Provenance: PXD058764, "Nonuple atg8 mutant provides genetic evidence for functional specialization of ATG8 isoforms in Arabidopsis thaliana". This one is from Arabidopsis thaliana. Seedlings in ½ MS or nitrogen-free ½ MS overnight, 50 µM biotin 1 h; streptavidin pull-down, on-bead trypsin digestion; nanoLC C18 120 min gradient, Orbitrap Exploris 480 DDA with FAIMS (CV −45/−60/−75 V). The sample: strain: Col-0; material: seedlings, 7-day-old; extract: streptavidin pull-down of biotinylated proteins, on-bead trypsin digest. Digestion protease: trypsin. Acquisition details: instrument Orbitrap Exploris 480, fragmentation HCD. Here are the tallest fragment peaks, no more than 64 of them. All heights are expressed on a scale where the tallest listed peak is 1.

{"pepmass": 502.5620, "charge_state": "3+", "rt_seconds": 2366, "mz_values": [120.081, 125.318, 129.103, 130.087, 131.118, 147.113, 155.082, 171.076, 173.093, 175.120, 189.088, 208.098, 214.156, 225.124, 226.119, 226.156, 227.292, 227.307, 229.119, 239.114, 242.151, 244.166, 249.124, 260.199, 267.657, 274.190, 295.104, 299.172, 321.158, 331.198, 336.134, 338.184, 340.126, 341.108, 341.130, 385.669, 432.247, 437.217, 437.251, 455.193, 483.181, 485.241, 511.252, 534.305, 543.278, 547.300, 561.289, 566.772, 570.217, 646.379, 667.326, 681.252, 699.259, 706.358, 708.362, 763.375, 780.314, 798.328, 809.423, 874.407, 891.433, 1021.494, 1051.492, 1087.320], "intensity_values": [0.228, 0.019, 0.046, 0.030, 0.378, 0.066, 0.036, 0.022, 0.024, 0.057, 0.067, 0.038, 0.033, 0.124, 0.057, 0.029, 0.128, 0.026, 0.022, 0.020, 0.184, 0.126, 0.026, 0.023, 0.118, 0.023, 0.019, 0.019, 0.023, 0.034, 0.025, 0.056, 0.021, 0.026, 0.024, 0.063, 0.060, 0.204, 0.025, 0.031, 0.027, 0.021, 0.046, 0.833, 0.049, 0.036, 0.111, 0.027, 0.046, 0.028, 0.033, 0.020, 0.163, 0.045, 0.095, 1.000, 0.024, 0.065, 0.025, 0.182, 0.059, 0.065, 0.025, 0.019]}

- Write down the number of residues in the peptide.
  13 amino acid residues.

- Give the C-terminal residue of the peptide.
  K, that is, lysine.

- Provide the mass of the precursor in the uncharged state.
  Applying (m/z − 1.00728) × 3 yields 1504.664 Da.

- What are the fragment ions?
  147.113: y1
244.166: y2
331.198: y3
432.247: y4
561.289: y5
708.362: y6
1051.492: y9
455.193: b4
570.217: b5
699.259: b6
798.328: b7
129.103: y1-H2O
130.087: y1-NH3
226.156: y2-H2O
543.278: y5-H2O
681.252: b6-H2O
341.130: b6-H2O++
780.314: b7-H2O
189.088: a2
483.181: int(ETHD)
120.081: imm. F

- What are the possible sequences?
  SETHDEVFETSPK
Certainty: 98%
Not ruled out: -

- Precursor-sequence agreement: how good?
  Calculated m/z: 502.5633; error: -2.7 ppm.

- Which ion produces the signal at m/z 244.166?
  The signal at m/z 244.166 is annotated y2: the last 2 residues (PK), charge 1+.